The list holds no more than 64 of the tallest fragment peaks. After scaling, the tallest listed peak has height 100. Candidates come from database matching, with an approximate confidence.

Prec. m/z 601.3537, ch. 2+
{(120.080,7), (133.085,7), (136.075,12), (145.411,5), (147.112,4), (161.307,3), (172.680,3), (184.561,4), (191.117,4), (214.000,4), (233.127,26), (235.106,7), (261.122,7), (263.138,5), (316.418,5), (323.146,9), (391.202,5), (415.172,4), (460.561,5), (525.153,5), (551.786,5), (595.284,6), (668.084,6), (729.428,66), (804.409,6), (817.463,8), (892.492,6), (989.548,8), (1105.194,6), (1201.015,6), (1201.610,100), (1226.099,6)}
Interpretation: IVPYPLQMLK (probable)
Molecular formula: C58H96N12O13S
Calculated mass: 1200.6941 Da
Share of listed intensity explained: 27%
Cleavages seen: 4 of 9
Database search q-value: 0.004
Residues whose order the peaks leave open: I1-V2, P5-L9
Annotated peaks: [(147.112, "y1+"), (729.428, "y6+"), (892.492, "y7+"), (989.548, "y8+"), (136.075, "Imm-Y")]

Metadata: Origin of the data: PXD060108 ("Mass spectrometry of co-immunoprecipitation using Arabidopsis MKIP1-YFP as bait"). The material is from Arabidopsis thaliana. Sample conditions: strain: Col-0; extract: anti-YFP co-immunoprecipitate. Digestion was done with trypsin. Mass spectrometer: Q Exactive. Where isotope peaks gave a fragment's charge, it was converted to its singly charged m/z.